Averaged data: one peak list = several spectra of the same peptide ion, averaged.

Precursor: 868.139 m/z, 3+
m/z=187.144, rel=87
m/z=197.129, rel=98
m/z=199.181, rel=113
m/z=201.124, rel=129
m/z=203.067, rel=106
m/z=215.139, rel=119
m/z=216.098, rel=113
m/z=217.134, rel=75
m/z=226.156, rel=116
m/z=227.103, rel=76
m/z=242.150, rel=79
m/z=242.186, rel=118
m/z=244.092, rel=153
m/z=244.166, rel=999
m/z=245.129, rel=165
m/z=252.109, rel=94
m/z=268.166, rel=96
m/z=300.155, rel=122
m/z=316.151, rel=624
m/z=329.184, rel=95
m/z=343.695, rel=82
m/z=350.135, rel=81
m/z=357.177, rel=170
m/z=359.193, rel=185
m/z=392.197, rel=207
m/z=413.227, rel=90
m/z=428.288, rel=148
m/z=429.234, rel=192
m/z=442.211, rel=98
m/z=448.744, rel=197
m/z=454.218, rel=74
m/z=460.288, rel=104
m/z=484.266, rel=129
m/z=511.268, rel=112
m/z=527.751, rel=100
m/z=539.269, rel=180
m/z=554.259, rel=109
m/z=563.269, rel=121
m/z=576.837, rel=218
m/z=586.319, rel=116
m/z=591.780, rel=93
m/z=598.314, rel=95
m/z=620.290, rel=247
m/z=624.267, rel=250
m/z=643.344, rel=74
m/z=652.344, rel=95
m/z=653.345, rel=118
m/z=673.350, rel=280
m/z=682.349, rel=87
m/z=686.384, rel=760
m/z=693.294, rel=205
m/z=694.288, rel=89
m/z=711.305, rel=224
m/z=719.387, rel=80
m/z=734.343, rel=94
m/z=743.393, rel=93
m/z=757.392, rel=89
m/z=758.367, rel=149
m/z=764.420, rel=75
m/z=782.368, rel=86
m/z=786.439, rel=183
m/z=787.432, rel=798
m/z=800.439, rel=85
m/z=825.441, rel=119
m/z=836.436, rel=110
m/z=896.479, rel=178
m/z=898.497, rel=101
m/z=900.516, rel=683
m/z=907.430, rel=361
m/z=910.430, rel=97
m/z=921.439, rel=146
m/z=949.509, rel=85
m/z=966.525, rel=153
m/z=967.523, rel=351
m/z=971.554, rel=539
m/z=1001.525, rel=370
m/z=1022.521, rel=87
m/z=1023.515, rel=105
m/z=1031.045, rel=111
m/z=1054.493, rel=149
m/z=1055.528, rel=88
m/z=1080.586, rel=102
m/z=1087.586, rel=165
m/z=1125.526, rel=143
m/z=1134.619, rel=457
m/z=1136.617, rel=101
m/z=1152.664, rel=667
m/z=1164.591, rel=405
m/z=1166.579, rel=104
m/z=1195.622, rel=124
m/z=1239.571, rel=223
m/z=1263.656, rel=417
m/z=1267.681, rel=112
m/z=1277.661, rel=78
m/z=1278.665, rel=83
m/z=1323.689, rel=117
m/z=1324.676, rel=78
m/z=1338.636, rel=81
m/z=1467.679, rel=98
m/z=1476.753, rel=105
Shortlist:
1) SDLILEGYIAFLDPPKETTAPALK	very likely
PTMs: none | Monoisotopic mass: 2601.3942 Da
Assignments: 428.288 -> y4, 1152.664 -> y11, 576.837 -> y11 2+, 1267.681 -> y12 +D, 764.420 -> y14 2+ +FL, 966.525 -> y18 2+, 1031.045 -> y19 2+ +E, 1087.586 -> y20 2+ +L, 203.067 -> b2 +SD, 316.151 -> b3 +L, 429.234 -> b4 +I, 242.186 -> y2-H2O, 1022.521 -> y19-NH3 2+, 653.345 -> b6-H2O

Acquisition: The sample under study is from Escherichia coli. Ions fragmented via HCD.